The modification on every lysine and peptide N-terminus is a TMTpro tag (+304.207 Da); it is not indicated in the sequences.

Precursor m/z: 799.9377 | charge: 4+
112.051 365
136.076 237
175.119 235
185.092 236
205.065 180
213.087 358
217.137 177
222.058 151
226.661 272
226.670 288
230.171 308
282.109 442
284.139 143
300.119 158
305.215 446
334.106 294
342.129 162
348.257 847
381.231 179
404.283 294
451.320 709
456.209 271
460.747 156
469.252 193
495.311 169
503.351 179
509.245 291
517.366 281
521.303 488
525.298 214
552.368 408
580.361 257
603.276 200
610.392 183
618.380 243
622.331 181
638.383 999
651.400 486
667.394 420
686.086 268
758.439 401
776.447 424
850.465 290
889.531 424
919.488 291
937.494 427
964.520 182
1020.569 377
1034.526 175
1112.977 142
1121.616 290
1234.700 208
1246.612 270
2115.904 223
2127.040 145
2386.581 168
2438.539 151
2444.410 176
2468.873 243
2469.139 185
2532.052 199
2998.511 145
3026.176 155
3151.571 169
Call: VVDASIMPSMVSGNLNAPTIMIAEK (fairly high, 90%)
Formula: C127[13C]14H240N30[15N]4O42S3; Intensity explained: 23%; Bond coverage: 9 of 24; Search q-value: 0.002; Organism: Homo sapiens
Annotation: 451.320 y1, 651.400 y3, 305.215 tag ion, 889.531 b6, 776.447 b5, 758.439 b5-H2O, 1020.569 b7, 404.283 b1, 580.361 y2, 618.380 b3, 503.351 b2

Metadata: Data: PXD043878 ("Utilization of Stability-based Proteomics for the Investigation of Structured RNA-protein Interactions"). Source organism: Homo sapiens. Conditions of this sample: strain: LNCaP; material: nuclear lysate. The peptides result from digestion with trypsin. The spectra come from Orbitrap Exploris 480, and fragmentation was by HCD.